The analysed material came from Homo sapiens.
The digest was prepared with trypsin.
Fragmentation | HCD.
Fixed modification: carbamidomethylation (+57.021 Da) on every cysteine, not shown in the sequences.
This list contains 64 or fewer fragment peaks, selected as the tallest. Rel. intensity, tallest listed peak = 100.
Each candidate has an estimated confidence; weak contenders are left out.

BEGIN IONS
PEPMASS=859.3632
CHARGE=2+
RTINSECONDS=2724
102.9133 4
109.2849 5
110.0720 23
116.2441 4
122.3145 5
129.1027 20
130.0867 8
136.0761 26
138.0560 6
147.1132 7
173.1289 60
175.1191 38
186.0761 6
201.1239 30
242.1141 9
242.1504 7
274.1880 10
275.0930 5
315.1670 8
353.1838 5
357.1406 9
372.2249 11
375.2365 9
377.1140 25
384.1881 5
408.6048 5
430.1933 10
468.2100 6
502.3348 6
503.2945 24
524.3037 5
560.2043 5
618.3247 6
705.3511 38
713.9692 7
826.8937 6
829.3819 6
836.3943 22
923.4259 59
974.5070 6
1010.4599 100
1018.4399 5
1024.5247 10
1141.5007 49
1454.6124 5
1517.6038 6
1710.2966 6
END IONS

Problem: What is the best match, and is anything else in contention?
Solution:
1. SINDM(ox)MSSMSDQTVR (prob. 99%)

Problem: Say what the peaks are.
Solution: a(2) (173.1289), y(1) (175.1191), b(2) (201.1239), y(2) (274.1880), b(3) (315.1670), y(3) (375.2365), int. NDM(ox) (377.1140), b(4) (430.1933), y(4) (503.2945), b(5)-NH3 (560.2043), y(5) (618.3247), y(6) (705.3511), y(7) (836.3943), y(8) (923.4259), y(9) (1010.4599), y(10) (1141.5007), y(13) (1517.6038)